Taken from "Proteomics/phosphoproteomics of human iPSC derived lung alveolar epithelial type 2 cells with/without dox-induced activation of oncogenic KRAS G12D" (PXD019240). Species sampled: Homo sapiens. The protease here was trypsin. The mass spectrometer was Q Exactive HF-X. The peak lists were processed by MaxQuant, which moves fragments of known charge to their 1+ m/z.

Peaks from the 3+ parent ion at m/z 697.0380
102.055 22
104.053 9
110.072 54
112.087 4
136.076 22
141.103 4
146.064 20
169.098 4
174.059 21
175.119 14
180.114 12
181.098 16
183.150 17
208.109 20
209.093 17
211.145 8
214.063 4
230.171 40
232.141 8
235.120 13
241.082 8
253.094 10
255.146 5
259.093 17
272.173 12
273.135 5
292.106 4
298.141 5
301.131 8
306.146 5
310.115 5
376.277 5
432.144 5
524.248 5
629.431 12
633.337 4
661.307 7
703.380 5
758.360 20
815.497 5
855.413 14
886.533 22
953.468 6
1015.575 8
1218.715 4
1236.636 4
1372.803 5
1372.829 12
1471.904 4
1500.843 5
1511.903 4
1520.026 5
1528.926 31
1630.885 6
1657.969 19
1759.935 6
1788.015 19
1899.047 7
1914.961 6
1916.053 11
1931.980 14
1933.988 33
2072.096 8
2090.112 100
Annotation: {"102.055": "E immonium", "104.053": "M immonium", "112.087": "R-NH3 immonium", "146.064": "a1", "174.059": "b1", "175.119": "y1", "230.171": "cleaved tag", "255.146": "y2-NH3", "272.173": "y2", "432.144": "b3", "629.431": "y3", "815.497": "y5", "886.533": "y6", "1015.575": "y7", "1372.829": "y8", "1471.904": "y9", "1511.903": "y10-NH3", "1528.926": "y10", "1657.969": "y11", "1916.053": "y13"}
Ranked matches:
1. (+42.01)-MEEEGVK(+229.16)EAGEK(+229.16)PR (almost certain, 99%)
PTMs: acetylation on the N-terminus, a TMT 6/10/11-plex tag on K7 and a TMT 6/10/11-plex tag on K12 | Mass error: -0.3 ppm | Intensity explained: 34% | Backbone bonds with an ion: 11 of 13 | Source protein: Pleckstrin homology domain-containing family O member 2 (PLEKHO2, Q8TD55) | Position in protein: 1-14 | Taxon: Homo sapiens | Observed mass: 2088.092 Da